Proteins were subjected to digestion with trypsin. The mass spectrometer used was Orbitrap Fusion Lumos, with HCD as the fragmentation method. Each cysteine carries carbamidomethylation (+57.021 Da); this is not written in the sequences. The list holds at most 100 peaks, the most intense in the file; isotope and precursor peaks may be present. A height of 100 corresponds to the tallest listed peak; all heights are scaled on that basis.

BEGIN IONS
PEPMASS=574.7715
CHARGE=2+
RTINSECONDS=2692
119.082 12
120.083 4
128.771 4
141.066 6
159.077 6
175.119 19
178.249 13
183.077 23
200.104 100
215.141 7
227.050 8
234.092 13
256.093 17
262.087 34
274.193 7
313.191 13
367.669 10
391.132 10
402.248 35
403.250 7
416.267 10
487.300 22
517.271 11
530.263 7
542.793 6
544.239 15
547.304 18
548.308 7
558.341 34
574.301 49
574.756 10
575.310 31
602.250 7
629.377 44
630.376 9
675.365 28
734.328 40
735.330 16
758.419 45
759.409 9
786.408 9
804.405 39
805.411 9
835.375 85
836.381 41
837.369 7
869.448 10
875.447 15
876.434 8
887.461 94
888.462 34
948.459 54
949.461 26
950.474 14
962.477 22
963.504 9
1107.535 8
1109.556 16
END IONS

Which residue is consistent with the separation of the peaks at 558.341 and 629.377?
Taking the difference yields 71.036, in agreement with alanine (A), residue mass 71.037.

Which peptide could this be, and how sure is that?
TCEEAAALGAR
Assignment confidence: firm
Competing matches: n/a

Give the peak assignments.
175.119 y1+; 234.092 a2+; 262.087 b2+; 313.191 int(AALG); 391.132 b3+; 416.267 y4+; 487.300 y5+; 558.341 y6+; 629.377 y7+; 630.376 y7+ isotope; 758.419 y8+; 869.448 y9-H2O+; 887.461 y9+; 888.462 y9+ isotope

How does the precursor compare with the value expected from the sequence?
Calculated m/z 574.7719 implies an error of -0.6 ppm.